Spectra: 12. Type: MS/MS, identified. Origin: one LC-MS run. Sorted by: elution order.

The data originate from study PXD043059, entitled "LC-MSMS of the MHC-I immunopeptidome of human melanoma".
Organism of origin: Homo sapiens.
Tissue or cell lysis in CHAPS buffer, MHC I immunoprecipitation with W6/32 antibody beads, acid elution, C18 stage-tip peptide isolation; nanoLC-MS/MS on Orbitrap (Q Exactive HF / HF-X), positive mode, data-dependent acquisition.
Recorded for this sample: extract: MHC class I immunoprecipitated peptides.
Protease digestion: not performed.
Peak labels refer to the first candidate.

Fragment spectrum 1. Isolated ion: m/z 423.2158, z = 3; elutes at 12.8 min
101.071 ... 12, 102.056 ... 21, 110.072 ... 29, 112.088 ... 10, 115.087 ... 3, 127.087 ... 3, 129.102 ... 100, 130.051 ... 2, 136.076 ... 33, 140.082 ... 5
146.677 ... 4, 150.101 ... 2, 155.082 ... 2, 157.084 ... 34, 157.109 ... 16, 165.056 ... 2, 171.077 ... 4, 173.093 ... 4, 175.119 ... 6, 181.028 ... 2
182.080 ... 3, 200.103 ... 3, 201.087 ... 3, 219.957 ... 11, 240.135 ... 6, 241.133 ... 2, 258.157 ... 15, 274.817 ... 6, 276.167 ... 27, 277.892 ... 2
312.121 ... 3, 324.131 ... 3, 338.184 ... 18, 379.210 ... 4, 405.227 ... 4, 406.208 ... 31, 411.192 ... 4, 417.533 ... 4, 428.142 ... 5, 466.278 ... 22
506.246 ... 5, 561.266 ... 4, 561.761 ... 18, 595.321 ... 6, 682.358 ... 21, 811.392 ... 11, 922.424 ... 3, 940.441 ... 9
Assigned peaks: 182.080 [y1]; 338.184 [y2]; 466.278 [y3]; 595.321 [y4]; 682.358 [y5]; 811.392 [y6]; 406.208 [y6++]; 940.441 [y7]; 506.246 [y8++]; 922.424 [y7-H2O]; 561.266 [y9-H2O++]; 561.761 [y9-NH3++]; 240.135 [b2-NH3]; 417.533 [prec-NH3+++]; 101.071 [immonium Q]; 102.056 [immonium E]; 112.088 [immonium R-NH3]; 136.076 [immonium Y]
Interpretation: KQAEESEKRY
Confidence: secure, 99%
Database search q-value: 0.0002

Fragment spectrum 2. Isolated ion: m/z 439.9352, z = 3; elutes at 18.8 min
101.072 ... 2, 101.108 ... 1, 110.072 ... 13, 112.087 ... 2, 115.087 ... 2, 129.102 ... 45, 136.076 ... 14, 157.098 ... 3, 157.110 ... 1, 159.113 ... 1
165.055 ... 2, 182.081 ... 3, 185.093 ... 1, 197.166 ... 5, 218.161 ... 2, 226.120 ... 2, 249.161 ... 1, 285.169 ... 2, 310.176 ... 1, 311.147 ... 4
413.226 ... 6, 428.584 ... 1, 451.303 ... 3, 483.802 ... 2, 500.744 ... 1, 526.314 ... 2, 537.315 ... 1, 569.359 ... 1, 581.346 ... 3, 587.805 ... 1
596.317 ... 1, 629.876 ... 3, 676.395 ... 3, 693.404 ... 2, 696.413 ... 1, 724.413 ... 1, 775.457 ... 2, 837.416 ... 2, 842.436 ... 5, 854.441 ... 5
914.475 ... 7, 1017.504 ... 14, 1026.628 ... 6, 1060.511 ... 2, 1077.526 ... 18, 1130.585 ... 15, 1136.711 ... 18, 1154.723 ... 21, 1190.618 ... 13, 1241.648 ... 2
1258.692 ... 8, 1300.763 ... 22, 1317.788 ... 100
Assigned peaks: 182.081 [y1]; 310.176 [y2]; 537.315 [y4]; 581.346 [y9++]; 285.169 [b2]; 413.226 [b3]; 526.314 [b4]; 1136.711 [b9]; 676.395 [y5-NH3]; 775.457 [y6-NH3]; 1317.788 [prec]; 101.072 [immonium Q]; 101.108 [immonium K]; 112.087 [immonium R-NH3]; 136.076 [immonium Y]
Interpretation: RQQIVRARKY
Confidence: probable, 90%
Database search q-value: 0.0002

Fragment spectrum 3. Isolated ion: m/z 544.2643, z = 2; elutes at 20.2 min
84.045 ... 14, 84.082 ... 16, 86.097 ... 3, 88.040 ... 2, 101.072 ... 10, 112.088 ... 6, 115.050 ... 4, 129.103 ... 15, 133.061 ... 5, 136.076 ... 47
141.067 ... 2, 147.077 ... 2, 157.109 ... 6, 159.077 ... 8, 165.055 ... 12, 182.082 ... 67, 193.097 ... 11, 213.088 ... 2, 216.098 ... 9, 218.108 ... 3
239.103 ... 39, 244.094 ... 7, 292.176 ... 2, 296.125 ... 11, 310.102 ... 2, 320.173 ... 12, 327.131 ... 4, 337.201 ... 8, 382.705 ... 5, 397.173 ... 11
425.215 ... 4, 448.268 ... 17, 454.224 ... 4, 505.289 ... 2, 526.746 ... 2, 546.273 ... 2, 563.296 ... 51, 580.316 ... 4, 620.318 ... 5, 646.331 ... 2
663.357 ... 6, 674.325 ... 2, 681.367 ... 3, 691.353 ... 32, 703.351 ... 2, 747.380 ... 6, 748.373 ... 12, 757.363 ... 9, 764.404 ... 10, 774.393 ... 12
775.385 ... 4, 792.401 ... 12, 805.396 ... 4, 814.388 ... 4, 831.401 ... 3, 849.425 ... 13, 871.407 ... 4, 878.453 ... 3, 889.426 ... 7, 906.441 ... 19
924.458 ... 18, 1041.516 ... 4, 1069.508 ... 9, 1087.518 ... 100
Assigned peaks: 182.082 [y1]; 239.103 [y2]; 296.125 [y3]; 397.173 [y4]; 320.173 [b2]; 448.268 [b3]; 563.296 [b4]; 691.353 [b5]; 792.401 [b6]; 849.425 [b7]; 425.215 [b7++]; 906.441 [b8]; 546.273 [b4-NH3]; 674.325 [b5-NH3]; 774.393 [b6-H2O]; 889.426 [b8-NH3]; 292.176 [a2]; 663.357 [a5]; 764.404 [a6]; 878.453 [a8]; 1087.518 [prec]; 115.050 [int GG]; 141.067 [int TG-H2O]; 159.077 [int TG]; 216.098 [int TGG]; 244.094 [int DQ]; 84.045 [immonium Q-NH3]; 84.082 [immonium K-NH3]; 88.040 [immonium D]; 101.072 [immonium Q]; 112.088 [immonium R-NH3]; 136.076 [immonium Y]
Interpretation: RYKDQTGGY
Confidence: secure, 99%
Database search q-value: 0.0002

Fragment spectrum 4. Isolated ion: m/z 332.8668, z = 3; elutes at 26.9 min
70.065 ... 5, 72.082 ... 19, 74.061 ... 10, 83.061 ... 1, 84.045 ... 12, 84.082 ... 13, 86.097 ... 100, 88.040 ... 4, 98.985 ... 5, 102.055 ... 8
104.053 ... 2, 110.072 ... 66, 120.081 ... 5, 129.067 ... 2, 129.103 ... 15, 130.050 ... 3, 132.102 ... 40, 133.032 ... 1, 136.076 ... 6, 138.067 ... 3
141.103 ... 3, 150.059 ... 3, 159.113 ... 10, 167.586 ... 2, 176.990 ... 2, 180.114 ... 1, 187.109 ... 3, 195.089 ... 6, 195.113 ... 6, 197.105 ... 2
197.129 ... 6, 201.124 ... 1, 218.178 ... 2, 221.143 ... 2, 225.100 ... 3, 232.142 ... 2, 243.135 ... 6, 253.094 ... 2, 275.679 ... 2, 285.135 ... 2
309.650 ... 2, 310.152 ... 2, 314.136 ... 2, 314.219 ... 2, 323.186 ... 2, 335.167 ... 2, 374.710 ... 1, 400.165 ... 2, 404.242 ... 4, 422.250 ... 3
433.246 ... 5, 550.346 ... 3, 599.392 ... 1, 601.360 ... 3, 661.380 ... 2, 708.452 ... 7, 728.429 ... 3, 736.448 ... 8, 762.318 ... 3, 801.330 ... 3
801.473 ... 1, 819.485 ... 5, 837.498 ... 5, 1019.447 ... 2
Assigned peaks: 132.102 [y1]; 195.089 [b2]; 323.186 [b3]; 422.250 [b4]; 550.346 [b5]; 275.679 [b5++]; 736.448 [b7]; 433.246 [b8++]; 243.135 [y2-H2O]; 404.242 [b4-H2O]; 708.452 [a7]; 159.113 [int SV-CO]; 187.109 [int SV]; 72.082 [immonium V]; 84.045 [immonium E-H2O]; 84.082 [immonium K-NH3]; 86.097 [immonium L/I]; 102.055 [immonium E]; 110.072 [immonium H]
Interpretation: HGKVKSVEL
Confidence: secure, 99%
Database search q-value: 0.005

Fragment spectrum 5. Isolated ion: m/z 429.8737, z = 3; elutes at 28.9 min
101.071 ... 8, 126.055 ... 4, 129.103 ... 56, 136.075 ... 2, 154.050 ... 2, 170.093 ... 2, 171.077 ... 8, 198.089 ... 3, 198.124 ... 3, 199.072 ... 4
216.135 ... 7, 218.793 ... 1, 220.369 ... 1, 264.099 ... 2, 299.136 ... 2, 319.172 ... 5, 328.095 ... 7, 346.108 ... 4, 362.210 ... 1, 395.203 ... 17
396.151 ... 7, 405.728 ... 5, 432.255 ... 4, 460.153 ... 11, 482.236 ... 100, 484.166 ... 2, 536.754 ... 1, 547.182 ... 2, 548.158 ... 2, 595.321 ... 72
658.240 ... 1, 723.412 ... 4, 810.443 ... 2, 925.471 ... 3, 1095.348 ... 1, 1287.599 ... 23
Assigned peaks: 395.203 [y3]; 482.236 [y4]; 595.321 [y5]; 723.412 [y6]; 362.210 [y6++]; 810.443 [y7]; 405.728 [y7++]; 925.471 [y8]; 536.754 [y9++]; 198.089 [b2-H2O]; 199.072 [b2-NH3]; 299.136 [b3-CH4SO]; 346.108 [b3-NH3]; 460.153 [b4-H2O]; 547.182 [b5-H2O]; 548.158 [b5-NH3]; 101.071 [a1]; 1287.599 [prec]; 198.124 [int SK-H2O]; 216.135 [int SK]; 136.075 [immonium Y]
Interpretation: QSM(ox)DSKLSGRY
Confidence: secure, 99%
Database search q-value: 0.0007

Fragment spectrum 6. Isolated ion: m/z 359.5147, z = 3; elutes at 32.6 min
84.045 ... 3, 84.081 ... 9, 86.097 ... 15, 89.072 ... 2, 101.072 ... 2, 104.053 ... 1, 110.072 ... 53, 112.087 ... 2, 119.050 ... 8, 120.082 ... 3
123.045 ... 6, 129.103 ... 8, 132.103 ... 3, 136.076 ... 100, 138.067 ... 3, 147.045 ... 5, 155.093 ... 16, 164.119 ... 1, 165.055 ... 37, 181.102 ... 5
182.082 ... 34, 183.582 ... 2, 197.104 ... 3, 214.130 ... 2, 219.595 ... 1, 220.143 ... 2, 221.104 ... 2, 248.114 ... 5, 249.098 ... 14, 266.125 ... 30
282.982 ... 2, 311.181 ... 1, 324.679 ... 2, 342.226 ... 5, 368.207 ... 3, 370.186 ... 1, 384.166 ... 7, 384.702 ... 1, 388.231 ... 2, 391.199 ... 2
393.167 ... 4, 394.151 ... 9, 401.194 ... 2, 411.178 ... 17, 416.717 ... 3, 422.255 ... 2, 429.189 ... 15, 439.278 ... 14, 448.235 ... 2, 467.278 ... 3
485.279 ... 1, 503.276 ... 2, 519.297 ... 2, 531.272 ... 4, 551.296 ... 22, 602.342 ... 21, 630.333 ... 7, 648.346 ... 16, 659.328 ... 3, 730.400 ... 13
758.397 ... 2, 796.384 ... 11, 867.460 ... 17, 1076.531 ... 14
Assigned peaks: 182.082 [y1]; 551.296 [y5]; 648.346 [y6]; 324.679 [y6++]; 266.125 [b2]; 429.189 [b3]; 370.186 [b6++]; 796.384 [b7]; 448.235 [b8++]; 248.114 [b2-H2O]; 249.098 [b2-NH3]; 411.178 [b3-H2O]; 401.194 [a3]; 1076.531 [prec]; 214.130 [int GR]; 311.181 [int PGR]; 368.207 [int PGRG]; 84.045 [immonium Q-NH3]; 101.072 [immonium Q]; 110.072 [immonium H]; 112.087 [immonium R-NH3]; 136.076 [immonium Y]
Interpretation: HQYPGRGVY
Confidence: secure, 99%
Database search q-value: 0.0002

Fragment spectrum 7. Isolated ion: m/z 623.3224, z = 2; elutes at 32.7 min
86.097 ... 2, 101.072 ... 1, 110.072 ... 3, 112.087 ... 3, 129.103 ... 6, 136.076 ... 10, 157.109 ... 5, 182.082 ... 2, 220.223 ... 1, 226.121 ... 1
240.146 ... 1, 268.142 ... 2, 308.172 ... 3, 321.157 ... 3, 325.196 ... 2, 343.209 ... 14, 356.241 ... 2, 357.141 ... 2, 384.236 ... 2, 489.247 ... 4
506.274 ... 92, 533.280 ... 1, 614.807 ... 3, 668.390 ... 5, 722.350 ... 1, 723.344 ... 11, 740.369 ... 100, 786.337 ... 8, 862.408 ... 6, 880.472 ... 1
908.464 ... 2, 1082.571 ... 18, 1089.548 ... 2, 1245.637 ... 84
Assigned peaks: 182.082 [y1]; 506.274 [y4]; 862.408 [y8]; 1089.548 [y10]; 384.236 [b3]; 740.369 [b7]; 908.464 [b9]; 321.157 [y2-NH3]; 489.247 [y4-NH3]; 268.142 [b2-NH3]; 723.344 [b7-NH3]; 356.241 [a3]; 614.807 [prec-NH3++]; 1245.637 [prec]; 325.196 [int PAR]; 357.141 [int PGSD]; 101.072 [immonium Q]; 112.087 [immonium R-NH3]; 136.076 [immonium Y]
Interpretation: RQVPGSDPARY
Confidence: secure, 99%
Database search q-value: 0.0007

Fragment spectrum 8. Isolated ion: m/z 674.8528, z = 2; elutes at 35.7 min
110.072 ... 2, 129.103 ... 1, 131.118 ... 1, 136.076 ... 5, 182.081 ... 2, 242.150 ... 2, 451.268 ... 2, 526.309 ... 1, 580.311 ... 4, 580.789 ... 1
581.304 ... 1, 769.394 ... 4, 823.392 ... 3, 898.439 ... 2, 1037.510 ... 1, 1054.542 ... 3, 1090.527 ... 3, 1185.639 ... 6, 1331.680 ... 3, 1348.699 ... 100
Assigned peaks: 182.081 [y1]; 451.268 [y3]; 580.311 [y4]; 823.392 [y7]; 242.150 [b2]; 526.309 [b4]; 769.394 [b7]; 898.439 [b8]; 1054.542 [b9]; 1090.527 [y9-NH3]; 1037.510 [b9-NH3]; 1348.699 [prec]; 136.076 [immonium Y]
Interpretation: IQQRGGEERLY
Confidence: secure, 99%
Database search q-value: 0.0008

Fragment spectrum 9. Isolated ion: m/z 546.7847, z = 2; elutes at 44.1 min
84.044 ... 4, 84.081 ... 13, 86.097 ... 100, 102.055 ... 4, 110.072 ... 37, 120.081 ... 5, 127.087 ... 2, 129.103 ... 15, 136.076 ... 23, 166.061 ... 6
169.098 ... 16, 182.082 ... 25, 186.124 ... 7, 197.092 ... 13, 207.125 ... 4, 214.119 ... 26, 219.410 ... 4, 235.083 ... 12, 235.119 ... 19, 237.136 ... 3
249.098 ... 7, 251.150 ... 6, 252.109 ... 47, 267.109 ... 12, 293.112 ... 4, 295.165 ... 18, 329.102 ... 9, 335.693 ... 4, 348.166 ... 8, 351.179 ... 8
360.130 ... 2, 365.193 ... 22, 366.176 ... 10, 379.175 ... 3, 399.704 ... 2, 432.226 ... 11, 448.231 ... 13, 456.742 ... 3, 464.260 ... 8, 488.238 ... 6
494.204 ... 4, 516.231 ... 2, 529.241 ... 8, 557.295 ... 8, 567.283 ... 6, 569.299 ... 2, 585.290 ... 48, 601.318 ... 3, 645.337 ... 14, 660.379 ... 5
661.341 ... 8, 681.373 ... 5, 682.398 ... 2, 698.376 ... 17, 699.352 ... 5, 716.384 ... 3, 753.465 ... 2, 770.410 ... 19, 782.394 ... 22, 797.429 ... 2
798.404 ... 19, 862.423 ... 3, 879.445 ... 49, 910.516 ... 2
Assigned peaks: 182.082 [y1]; 295.165 [y2]; 432.226 [y3]; 645.337 [y5]; 782.394 [y6]; 879.445 [y7]; 214.119 [b2]; 448.231 [b4]; 661.341 [b6]; 798.404 [b7]; 399.704 [b7++]; 529.241 [y4-NH3]; 862.423 [y7-NH3]; 197.092 [b2-NH3]; 186.124 [a2]; 770.410 [a7]; 207.125 [int PH-CO]; 235.119 [int PH]; 237.136 [int HV]; 251.150 [int HL]; 252.109 [int NH]; 351.179 [int HVN]; 365.193 [int NHL]; 464.260 [int VNHL]; 488.238 [int HVNH]; 585.290 [int PHVNH]; 698.376 [int PHVNHL]; 86.097 [immonium L/I]; 110.072 [immonium H]; 136.076 [immonium Y]
Interpretation: VNPHVNHLY
Confidence: secure, 99%
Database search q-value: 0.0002

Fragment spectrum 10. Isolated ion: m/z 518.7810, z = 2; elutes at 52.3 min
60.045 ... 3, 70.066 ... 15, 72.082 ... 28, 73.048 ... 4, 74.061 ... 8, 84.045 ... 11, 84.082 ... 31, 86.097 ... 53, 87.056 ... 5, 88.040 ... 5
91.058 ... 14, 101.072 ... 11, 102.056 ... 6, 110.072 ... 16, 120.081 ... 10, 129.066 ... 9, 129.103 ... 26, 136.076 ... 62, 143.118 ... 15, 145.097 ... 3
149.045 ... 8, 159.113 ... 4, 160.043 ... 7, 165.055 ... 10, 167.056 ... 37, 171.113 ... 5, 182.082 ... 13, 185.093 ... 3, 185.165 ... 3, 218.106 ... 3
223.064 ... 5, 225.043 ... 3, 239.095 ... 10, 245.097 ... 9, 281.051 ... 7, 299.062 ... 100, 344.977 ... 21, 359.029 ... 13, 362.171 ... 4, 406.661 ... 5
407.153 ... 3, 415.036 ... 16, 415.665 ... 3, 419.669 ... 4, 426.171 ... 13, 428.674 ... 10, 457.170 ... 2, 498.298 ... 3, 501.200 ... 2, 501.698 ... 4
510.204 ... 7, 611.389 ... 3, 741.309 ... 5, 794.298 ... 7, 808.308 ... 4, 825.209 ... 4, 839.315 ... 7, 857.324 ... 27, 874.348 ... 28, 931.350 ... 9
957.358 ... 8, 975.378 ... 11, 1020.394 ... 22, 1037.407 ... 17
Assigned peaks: 182.082 [y1]; 426.171 [y3]; 171.113 [b2]; 611.389 [b6]; 362.171 [y3-CH4SO]; 143.118 [a2]; 70.066 [immonium P]; 72.082 [immonium V]; 84.045 [immonium Q-NH3]; 84.082 [immonium K-NH3]; 86.097 [immonium L/I]; 101.072 [immonium Q]; 136.076 [immonium Y]
Interpretation: AVQKAIPM(ox)Y
Confidence: secure, 98%
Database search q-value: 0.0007

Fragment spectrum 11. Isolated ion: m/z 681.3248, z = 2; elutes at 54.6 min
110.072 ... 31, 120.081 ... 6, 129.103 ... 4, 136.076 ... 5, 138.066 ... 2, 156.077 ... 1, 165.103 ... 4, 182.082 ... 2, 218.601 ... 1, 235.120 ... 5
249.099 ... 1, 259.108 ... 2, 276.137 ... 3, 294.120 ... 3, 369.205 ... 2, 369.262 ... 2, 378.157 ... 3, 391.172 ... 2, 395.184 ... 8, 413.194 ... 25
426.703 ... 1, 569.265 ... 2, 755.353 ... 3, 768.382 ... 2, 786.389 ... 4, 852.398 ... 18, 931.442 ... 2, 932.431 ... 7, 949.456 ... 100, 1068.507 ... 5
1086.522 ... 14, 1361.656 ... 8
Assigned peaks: 182.082 [y1]; 569.265 [y5]; 755.353 [y6]; 852.398 [y7]; 426.703 [y7++]; 949.456 [y8]; 1086.522 [y9]; 276.137 [b2]; 413.194 [b3]; 931.442 [y8-H2O]; 932.431 [y8-NH3]; 1068.507 [y9-H2O]; 259.108 [b2-NH3]; 395.184 [b3-H2O]; 235.120 [int HP]; 110.072 [immonium H]; 120.081 [immonium F]; 136.076 [immonium Y]
Interpretation: FQHPPWGSSRY
Confidence: secure, 99%
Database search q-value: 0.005

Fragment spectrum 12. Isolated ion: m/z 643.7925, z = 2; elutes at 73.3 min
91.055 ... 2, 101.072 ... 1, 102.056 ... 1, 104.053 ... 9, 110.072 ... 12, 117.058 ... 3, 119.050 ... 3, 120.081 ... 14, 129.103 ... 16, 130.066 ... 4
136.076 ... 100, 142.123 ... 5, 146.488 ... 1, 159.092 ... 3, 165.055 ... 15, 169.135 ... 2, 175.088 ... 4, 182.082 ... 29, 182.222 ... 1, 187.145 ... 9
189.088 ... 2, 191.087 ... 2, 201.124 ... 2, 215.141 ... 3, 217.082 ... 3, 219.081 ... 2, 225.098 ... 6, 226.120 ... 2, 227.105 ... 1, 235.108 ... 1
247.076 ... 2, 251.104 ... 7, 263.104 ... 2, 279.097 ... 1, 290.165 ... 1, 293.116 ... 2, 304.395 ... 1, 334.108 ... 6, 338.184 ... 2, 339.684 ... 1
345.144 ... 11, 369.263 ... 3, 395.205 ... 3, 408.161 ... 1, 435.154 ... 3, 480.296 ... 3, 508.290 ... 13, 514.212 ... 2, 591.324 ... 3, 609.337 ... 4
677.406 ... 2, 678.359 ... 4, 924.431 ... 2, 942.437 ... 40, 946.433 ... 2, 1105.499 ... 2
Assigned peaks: 182.082 [y1]; 345.144 [y2]; 225.098 [b2]; 338.184 [b3]; 395.205 [b4]; 508.290 [b5]; 609.337 [b6]; 942.437 [b9]; 1105.499 [b10]; 591.324 [b6-H2O]; 678.359 [b7-H2O]; 339.684 [b7-H2O++]; 924.431 [b9-H2O]; 480.296 [a5]; 187.145 [int IT-CO]; 189.088 [int TS]; 191.087 [int SM-CO]; 201.124 [int SL]; 215.141 [int IT]; 219.081 [int SM]; 247.076 [int MD]; 251.104 [int DY-CO]; 279.097 [int DY]; 334.108 [int SMD]; 435.154 [int TSMD]; 104.053 [immonium M]; 110.072 [immonium H]; 136.076 [immonium Y]
Interpretation: HSLGITSMDYY
Confidence: secure, 99%
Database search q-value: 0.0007